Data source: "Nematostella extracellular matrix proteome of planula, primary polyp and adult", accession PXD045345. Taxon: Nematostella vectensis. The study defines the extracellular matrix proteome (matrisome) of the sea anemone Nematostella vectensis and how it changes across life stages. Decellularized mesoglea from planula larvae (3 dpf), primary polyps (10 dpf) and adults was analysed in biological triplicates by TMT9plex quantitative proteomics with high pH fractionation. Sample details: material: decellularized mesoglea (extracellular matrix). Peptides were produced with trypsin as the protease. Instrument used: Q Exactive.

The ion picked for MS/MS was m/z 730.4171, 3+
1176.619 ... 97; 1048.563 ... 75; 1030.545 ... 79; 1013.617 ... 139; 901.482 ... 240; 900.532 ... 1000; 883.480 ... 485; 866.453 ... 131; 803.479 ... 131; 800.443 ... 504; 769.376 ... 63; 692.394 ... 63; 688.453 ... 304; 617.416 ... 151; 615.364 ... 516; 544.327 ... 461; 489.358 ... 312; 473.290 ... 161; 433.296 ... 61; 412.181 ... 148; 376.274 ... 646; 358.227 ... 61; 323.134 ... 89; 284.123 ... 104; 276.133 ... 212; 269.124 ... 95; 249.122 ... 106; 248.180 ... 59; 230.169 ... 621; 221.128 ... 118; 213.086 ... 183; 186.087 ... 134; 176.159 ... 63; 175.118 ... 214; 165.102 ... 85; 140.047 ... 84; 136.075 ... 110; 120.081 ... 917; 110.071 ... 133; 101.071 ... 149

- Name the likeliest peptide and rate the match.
    [+229.1629]-ATAAANATFQLPDAQIK[+229.1629]	confident

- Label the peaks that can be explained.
  - 900.532: y6+
- 120.081: Imm-F
- 376.274: y1+
- 230.169: tag ion
- 615.364: b5+
- 800.443: b7+
- 883.480: b8-H2O+
- 544.327: b4+
- 489.358: y2+
- 688.453: y4+
- 276.133: internal FQ
- 213.086: internal PD
- 473.290: b3+
- 617.416: y3+
- 101.071: Imm-Q
- 412.181: internal PDAQ
- 1013.617: y7+
- 186.087: internal AN
- 803.479: y5+
- 221.128: internal TF-CO
- 249.122: internal TF
- 284.123: internal PDA
- 1176.619: b10+
- 1030.545: b9-H2O+
- 1048.563: b9+

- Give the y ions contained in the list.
  y1, y2, y3, y4, y5, y6 and y7.

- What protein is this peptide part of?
  Uncharacterized protein (NEMVEDRAFT_v1g242083, A7S0Z5), residues 87 to 103.